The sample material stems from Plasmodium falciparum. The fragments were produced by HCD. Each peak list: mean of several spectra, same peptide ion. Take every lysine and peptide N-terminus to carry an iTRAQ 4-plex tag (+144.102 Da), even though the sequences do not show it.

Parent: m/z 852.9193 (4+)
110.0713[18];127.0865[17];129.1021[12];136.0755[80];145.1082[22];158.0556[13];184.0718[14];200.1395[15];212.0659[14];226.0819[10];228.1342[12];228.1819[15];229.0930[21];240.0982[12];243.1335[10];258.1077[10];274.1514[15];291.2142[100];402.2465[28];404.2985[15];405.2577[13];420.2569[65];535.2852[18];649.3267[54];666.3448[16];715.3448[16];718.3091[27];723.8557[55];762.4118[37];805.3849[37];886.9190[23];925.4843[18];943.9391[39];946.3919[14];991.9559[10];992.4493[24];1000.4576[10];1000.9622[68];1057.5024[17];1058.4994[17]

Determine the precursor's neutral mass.
The m/z less the proton mass (1.00728), all multiplied by 4, is 3407.648 Da.

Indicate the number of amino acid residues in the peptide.
The peptide has 24 residues.

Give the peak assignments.
291.2142 y1, 420.2569 y2, 535.2852 y3, 649.3267 y4, 762.4118 y5, 274.1514 b1, 718.3091 b5, 946.3919 b7, 666.3448 b9^2, 723.8557 b10^2, 805.3849 b11^2, 886.9190 b12^2, 943.9391 b13^2, 1000.9622 b14^2, 1057.5024 b15^2, 402.2465 y2-H2O, 715.3448 b10-NH3^2, 991.9559 b14-H2O^2, 992.4493 b14-NH3^2, 200.1395 int. NL-CO, 228.1342 int. NL, 229.0930 int. NN, 240.0982 int. EQ-H2O, 243.1335 int. IE, 258.1077 int. EQ, 136.0755 imm Y, 145.1082 whole tag

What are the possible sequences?
ENNTDNNLKDYYNNLIEQYINDEK
Estimated confidence: 99%